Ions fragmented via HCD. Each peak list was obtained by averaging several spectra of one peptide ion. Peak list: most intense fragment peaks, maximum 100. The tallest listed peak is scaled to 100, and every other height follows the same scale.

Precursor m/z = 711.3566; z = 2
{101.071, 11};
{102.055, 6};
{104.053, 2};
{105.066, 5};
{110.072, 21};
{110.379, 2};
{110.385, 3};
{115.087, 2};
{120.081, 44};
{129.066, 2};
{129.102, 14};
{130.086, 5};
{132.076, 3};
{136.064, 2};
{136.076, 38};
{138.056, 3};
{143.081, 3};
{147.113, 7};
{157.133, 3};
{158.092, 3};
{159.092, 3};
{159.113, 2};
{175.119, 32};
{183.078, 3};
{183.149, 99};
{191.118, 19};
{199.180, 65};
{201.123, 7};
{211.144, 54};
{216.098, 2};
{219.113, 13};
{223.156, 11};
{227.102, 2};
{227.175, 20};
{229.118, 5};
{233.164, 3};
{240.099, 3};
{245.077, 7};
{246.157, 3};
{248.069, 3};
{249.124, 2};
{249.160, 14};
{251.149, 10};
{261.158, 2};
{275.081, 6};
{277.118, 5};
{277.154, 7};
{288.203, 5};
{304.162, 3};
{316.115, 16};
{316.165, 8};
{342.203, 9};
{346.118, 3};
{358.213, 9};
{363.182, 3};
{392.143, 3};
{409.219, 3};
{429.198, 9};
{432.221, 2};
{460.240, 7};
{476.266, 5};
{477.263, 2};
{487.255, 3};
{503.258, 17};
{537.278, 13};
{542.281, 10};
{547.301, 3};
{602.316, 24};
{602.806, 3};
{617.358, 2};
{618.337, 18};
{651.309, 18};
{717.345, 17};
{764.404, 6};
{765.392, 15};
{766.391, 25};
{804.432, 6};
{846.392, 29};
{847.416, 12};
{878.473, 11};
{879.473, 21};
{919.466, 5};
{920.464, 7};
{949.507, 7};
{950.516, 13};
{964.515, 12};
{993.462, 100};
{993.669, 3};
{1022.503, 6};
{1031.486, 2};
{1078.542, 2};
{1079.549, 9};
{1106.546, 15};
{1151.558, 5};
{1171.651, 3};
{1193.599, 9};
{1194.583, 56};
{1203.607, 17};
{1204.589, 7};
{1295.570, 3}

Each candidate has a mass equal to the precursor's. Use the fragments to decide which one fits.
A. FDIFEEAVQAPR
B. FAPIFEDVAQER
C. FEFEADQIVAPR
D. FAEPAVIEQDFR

Option B, FAPIFEDVAQER.

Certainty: almost certain, 99%
Explained peaks:
mz,ion
993.46,y8+
120.08,imm F
175.12,y1+
846.39,y7+
602.32,y5+
191.12,a2+
717.35,y6+
1203.61,y10+
503.26,y4+
1106.55,y9+
219.11,b2+
101.07,imm Q
358.21,internal-PIF
316.17,b3+
102.06,imm E
919.47,b8+
487.26,internal-PIFE
392.14,internal-FED
158.09,y1-NH3+
304.16,y2+
432.22,y3+